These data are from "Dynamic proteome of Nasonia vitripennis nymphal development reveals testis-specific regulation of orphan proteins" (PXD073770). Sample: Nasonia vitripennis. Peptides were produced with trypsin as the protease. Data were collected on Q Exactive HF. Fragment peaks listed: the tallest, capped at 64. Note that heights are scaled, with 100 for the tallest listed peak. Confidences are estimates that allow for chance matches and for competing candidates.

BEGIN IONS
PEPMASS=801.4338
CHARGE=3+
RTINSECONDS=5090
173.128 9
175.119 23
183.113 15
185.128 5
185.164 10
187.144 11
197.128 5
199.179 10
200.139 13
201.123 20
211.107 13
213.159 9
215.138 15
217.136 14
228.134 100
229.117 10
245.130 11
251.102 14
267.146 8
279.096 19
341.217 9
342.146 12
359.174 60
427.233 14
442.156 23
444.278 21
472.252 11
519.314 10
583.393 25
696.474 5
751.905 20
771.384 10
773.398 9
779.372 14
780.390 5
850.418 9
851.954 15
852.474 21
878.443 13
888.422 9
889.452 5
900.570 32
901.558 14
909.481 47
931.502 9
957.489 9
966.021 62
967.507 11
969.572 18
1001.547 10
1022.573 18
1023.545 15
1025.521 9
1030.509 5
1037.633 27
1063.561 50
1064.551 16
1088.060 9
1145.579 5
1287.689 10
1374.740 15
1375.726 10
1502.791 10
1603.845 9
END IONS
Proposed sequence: LNMIIDVTGASSYHGFLPVLVR
Match probability: 99%
Close rivals: n/a
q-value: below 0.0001; Stretches of unproven order: L1-N2, S11-Y13, P18-V21
Peak annotations: 173.128 int VT-CO | 175.119 y1+ | 183.113 int VT-H2O | 185.164 int VL-CO | 197.128 int PV | 200.139 a2+ | 201.123 int VT | 211.107 b2-NH3+ | 213.159 int VL | 217.136 int MI-CO | 228.134 b2+ | 229.117 int ID | 245.130 int MI | 251.102 int SY | 342.146 b3-NH3+ | 359.174 b3+ | 472.252 b4+ | 519.314 y9++ | 583.393 y5+ | 696.474 y6+ | 751.905 y14++ | 771.384 b15-H2O++ | 780.390 b15++ | 851.954 y16++ | 900.570 y8+ | 909.481 y17++ | 957.489 b9+ | 966.021 y18++ | 1022.573 y19++ | 1037.633 y9+ | 1374.740 y12+ | 1502.791 y14+ | 1603.845 y15+